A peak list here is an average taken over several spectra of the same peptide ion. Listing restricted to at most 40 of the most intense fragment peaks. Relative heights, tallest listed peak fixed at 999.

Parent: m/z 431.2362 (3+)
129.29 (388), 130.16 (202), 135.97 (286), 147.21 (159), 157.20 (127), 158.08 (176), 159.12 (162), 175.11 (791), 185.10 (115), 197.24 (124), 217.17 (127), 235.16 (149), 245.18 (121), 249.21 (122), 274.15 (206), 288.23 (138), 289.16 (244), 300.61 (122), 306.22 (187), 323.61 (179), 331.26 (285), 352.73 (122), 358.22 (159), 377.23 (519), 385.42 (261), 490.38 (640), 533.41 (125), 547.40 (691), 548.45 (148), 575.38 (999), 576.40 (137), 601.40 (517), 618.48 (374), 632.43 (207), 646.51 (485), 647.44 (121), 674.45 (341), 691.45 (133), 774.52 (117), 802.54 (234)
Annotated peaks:
147.21  a2
157.20  y1-H2O or b2-H2O
175.11  b2 or y1
288.23  b5++ or y2-H2O
306.22  y2
331.26  b3
377.23  y3
490.38  y4
575.38  b5
576.40  b5 13C
618.48  y5
674.45  b6
802.54  b7
What it could be:
1) SSRPFVQLAMR: 0.99
Chemical formula: C56H94N18O15S; Explained intensity: 46%; Residues whose order the peaks leave open: S1-R3, P4-F5, M10-R11

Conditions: The sample was obtained from Zea mays. Fragmentation mode: HCD. MS2 resolution: low (0.5 m/z tolerance).